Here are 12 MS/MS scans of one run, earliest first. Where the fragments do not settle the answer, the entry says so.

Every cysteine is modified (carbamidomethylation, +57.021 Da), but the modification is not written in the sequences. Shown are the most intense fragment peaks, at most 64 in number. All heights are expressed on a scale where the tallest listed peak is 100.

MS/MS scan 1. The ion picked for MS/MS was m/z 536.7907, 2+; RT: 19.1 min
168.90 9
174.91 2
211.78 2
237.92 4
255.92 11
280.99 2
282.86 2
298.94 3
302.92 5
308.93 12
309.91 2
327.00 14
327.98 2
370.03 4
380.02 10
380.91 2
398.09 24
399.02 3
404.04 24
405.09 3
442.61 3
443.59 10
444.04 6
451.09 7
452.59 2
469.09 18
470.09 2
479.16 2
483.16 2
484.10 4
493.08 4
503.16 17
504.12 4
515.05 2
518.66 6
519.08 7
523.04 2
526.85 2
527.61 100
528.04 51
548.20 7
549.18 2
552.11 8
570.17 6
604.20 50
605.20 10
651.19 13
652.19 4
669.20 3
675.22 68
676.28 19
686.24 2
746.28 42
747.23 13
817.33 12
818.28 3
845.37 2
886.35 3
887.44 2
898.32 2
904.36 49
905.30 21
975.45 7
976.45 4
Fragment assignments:
168.90	b2
174.91	y1
237.92	b3-H2O
255.92	b3
298.94	a4
308.93	b4-H2O
327.00	b4
370.03	a5
380.02	b5-H2O
380.91	b5-H2O M+1
398.09	b5
399.02	b5 M+1
404.04	y3
405.09	y3 M+1
443.59	y9-H2O++
451.09	b6-H2O
452.59	y9++
469.09	b6
470.09	b6 M+1
503.16	y4
504.12	y4 M+1
527.61	parent-H2O++
552.11	b7-H2O
570.17	b7
604.20	y5
605.20	y5 M+1
651.19	b8-H2O
652.19	b8-H2O M+1
669.20	b8
675.22	y6
676.28	y6 M+1
746.28	y7
747.23	y7 M+1
817.33	y8
818.28	y8 M+1
886.35	y9-H2O
887.44	y9-H2O M+1
898.32	b10
904.36	y9
905.30	y9 M+1
975.45	y10
976.45	y10 M+1
Proposed peptide: PASAAATVTQR (confidence 90%)
Theoretical neutral mass: 1071.5673 Da | Stretches of unproven order: T9-Q10

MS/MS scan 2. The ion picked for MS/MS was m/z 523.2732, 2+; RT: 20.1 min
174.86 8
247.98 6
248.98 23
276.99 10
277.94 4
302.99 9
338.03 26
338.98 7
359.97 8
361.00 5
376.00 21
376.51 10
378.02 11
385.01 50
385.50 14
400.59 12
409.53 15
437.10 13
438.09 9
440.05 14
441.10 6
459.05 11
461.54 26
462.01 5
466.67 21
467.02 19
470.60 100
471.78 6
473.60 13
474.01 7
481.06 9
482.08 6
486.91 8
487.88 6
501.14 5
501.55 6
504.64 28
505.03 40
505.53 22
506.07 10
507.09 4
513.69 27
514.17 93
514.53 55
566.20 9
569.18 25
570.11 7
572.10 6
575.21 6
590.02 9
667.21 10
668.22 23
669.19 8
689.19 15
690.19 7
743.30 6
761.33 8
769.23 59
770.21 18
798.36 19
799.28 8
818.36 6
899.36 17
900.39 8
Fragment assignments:
174.86	y1
248.98	a2
276.99	b2
302.99	y3
359.97	b3-H2O
378.02	b3
385.01	y7++
440.05	y4
459.05	b4-H2O
466.67	y8++
514.17	parent-H2O++
569.18	y5
570.11	y5 M+1
668.22	y6
669.19	y6 M+1
743.30	b6
769.23	y7
770.21	y7 M+1
Proposed peptide: LYTVEHGAR (confidence 98%)
Theoretical neutral mass: 1044.5352 Da | Stretches of unproven order: G7-A8

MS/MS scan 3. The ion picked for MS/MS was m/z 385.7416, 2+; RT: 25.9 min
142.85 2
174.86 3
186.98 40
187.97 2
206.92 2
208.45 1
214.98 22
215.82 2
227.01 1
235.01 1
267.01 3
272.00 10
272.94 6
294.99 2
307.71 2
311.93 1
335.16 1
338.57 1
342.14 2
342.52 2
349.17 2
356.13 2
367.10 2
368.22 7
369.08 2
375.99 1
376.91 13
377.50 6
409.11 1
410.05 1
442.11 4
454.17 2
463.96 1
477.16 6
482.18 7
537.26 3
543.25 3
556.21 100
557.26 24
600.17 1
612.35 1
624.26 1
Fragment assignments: none made
Proposed peptide: unassigned

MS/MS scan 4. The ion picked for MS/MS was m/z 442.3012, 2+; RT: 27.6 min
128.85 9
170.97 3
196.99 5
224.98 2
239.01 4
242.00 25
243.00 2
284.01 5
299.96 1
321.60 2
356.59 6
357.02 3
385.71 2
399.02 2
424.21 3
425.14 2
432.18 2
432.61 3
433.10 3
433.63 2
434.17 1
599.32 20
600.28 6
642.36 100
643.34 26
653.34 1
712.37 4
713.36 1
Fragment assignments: none made
Proposed peptide: no confident match

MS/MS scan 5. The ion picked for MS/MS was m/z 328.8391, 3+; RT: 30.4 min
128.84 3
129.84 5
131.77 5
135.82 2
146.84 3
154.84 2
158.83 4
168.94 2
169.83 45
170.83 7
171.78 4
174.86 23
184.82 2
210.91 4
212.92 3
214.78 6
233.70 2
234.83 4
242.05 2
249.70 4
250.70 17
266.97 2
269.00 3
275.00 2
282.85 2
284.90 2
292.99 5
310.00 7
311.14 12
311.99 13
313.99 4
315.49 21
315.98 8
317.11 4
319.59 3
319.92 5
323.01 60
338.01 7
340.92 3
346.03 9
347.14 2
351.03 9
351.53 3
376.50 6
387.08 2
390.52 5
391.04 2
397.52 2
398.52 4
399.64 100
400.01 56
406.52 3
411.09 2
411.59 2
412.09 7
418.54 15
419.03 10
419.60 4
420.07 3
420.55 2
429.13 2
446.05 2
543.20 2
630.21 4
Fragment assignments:
311.14	b5-H2O++
315.49	y6++
323.01	parent-H2O+++
346.03	y4
351.03	y7++
399.64	y8++
Proposed peptide: WPAFHAGAK (confidence 80%); something unlisted (confidence 20%)

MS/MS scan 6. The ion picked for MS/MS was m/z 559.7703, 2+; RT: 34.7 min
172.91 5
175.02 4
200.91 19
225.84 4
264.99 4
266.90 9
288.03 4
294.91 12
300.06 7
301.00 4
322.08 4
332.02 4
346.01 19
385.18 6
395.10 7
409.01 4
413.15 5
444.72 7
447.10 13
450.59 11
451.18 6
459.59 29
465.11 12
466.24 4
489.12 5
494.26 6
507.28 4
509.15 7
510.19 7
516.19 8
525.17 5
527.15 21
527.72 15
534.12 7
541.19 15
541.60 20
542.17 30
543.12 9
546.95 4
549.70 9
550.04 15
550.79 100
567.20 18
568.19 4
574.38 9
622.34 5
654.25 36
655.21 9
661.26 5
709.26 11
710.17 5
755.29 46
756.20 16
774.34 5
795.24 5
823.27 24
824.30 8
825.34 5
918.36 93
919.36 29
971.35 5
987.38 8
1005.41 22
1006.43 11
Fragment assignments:
346.01	b3-H2O
395.10	y3
447.10	b4-H2O
459.59	y8++
465.11	b4
466.24	b4 M+1
510.19	y4
534.12	b5-H2O
550.79	parent-H2O++
567.20	y5
568.19	y5 M+1
654.25	y6
655.21	y6 M+1
755.29	y7
756.20	y7 M+1
918.36	y8
919.36	y8 M+1
987.38	y9-H2O
1005.41	y9
1006.43	y9 M+1
Proposed peptide: ISYTSGDFTK (confidence 98%)
Theoretical neutral mass: 1117.5292 Da | Stretches of unproven order: F8-K10

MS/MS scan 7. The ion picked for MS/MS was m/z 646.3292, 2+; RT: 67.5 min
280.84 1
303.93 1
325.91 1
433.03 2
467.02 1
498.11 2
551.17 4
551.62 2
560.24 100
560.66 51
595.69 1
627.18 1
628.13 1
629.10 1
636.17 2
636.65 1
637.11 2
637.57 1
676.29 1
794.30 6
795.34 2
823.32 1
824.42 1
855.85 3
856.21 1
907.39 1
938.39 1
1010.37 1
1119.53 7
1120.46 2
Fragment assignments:
433.03	y3
551.17	y9-H2O++
560.24	y9++
637.11	parent-H2O++
794.30	y6
795.34	y6 M+1
1119.53	y9
1120.46	y9 M+1
Proposed peptide: TAPDIFTLEER (confidence 95%)
Theoretical neutral mass: 1290.6456 Da | Stretches of unproven order: T1-A2, P3-I5, F6-L8, E9-R11

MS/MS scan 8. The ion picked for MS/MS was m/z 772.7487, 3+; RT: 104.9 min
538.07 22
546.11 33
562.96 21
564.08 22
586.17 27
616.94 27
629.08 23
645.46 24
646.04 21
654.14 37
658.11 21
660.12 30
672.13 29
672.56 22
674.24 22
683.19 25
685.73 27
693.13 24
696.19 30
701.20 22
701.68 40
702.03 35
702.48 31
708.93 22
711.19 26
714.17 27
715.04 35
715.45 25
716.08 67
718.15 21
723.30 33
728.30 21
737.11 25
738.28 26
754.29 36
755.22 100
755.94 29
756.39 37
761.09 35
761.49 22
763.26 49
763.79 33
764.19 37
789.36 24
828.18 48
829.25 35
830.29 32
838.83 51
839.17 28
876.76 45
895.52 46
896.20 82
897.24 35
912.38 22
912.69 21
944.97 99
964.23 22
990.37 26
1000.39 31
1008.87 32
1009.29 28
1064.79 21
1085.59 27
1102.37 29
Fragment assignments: none made
Proposed peptide: unknown

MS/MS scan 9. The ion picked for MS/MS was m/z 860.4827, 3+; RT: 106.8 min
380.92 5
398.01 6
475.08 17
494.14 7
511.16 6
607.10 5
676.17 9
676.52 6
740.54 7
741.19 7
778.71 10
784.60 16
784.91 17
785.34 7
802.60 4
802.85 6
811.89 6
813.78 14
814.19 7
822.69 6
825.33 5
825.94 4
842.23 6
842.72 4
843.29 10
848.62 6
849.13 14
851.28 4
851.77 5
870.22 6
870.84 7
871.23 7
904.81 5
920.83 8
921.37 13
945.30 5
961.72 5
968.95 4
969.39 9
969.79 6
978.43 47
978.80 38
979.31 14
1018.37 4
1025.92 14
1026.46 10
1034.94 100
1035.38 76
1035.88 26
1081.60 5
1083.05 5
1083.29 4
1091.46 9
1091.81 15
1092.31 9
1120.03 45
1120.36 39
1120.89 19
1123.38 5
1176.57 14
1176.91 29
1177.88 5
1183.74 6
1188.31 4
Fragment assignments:
784.91	y21+++
813.78	y14++
921.37	y16++
978.43	y17++
1034.94	y18++
1091.81	y19++
1120.03	y20++
1176.91	y21++
Proposed peptide: INLGILDTLDNEEIATEIRPLVK (confidence 90%)
Theoretical neutral mass: 2578.4218 Da | Stretches of unproven order: I1-N2, T8-L9, D10-K23

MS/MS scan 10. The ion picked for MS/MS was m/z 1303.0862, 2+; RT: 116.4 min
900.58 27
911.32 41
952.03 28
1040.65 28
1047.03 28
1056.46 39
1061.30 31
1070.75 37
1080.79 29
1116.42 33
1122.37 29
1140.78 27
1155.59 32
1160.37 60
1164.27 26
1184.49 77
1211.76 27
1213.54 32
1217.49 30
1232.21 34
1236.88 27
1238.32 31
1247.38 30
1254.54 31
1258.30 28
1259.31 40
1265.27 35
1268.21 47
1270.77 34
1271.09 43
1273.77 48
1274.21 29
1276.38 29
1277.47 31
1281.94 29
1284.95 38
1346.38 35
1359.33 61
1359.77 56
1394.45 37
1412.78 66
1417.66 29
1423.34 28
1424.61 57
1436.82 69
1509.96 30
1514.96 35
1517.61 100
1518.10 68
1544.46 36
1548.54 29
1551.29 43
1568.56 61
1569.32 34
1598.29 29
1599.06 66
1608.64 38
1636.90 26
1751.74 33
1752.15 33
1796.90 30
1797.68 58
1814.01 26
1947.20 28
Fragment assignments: none made
Proposed peptide: unidentified

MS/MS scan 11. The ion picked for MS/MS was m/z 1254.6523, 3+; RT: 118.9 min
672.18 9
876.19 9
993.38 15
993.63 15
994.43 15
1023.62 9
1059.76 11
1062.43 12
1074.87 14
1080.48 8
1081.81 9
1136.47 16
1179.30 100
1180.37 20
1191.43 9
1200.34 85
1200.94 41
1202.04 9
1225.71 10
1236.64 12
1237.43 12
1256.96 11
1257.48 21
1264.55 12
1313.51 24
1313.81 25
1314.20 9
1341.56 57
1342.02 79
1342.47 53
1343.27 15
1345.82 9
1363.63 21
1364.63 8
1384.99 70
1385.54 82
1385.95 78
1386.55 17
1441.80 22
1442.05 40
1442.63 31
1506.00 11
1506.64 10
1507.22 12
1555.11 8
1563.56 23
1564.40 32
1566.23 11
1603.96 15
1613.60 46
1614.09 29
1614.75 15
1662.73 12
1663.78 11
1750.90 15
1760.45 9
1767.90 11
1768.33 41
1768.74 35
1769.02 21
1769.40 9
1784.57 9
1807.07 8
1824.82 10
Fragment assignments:
876.19	y8 or y25+++
993.38	b9
994.43	y19++
1023.62	b20++
1080.48	b10
1200.34	y23++
1256.96	y24++
1313.51	y25++
1342.02	y26++
1345.82	b13-H2O
1363.63	b13
1364.63	b13 M+1
1385.54	y27++
1442.05	y28++
1506.64	y29++
1613.60	y31++
1662.73	y32++
1768.33	y34++
Proposed peptide: VQPLVVDEISGIIPAIMAQAAQLAADRDGEDEVISK (confidence 90%)
Theoretical neutral mass: 3760.9557 Da | Stretches of unproven order: V1-Q2, P3-L4, V6-D7, P14-M17, A18-A20, A21-K36

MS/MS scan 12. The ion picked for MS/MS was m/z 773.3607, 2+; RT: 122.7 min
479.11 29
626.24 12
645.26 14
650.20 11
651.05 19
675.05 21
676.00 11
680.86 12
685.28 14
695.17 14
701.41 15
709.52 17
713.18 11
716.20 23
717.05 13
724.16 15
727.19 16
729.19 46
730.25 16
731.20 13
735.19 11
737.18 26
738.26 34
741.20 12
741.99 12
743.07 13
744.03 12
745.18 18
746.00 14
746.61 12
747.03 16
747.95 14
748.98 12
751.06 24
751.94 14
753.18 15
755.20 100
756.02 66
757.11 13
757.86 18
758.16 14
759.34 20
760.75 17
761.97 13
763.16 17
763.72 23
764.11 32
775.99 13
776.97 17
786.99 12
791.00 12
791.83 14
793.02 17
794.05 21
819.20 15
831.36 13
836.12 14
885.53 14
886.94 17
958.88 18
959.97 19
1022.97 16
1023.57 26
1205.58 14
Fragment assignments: none made
Proposed peptide: no peptide assigned

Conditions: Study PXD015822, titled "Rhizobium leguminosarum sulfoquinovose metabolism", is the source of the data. Sample: Rhizobium cf. leguminosarum. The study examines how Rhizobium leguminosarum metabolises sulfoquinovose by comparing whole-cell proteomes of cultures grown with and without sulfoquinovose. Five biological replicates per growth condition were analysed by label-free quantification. Whole-cell lysates in SDS buffer, acetone precipitation, urea/thiourea resuspension, TCEP reduction, chloroacetamide alkylation, overnight trypsin digestion, C18 StageTip cleanup; label-free DDA on LTQ Orbitrap Elite. Recorded for this sample: material: whole cell lysate; treatment: sulfoquinovose. Proteolysis was carried out with trypsin. The measurements used LTQ Orbitrap Elite as the mass spectrometer and CID for fragmentation. Expect fragment mass errors of up to 0.5 m/z.